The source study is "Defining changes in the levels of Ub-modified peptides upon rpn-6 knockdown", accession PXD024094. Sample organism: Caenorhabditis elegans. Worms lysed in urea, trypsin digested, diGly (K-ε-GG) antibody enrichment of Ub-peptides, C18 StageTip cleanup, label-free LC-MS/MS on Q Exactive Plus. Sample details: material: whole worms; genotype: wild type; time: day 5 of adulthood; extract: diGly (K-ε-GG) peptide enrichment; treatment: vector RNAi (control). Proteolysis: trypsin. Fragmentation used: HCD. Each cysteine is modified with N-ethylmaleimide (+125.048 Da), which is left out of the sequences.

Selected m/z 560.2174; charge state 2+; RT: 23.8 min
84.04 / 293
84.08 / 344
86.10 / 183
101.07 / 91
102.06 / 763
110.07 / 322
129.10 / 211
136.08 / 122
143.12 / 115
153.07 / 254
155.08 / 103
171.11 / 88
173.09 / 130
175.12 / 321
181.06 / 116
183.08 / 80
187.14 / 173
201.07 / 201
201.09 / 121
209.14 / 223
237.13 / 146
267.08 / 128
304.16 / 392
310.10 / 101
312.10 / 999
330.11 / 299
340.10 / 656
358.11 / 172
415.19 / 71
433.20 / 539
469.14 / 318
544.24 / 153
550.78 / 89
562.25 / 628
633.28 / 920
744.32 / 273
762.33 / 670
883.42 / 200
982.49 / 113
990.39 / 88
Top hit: ECEAEEER (confidence 99%)
PTMs: only the fixed ones | Formula: C43H66N12O21S | Monoisotopic mass: 1118.4186 Da | Mass error: +1.5 ppm | Intensity explained: 61% | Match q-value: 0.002 | Termini: one end was not made by the enzyme
Peaks accounted for: 84.04 -> E-H2O immonium, 102.06 -> a1, 173.09 -> EA-CO internal, 175.12 -> y1, 183.08 -> EA-H2O internal, 201.09 -> EA internal, 304.16 -> y2, 330.11 -> a2, 340.10 -> b2-H2O, 358.11 -> b2, 415.19 -> y3-H2O, 433.20 -> y3, 469.14 -> b3-H2O, 544.24 -> y4-H2O, 562.25 -> y4, 633.28 -> y5, 744.32 -> y6-H2O, 762.33 -> y6, 990.39 -> y7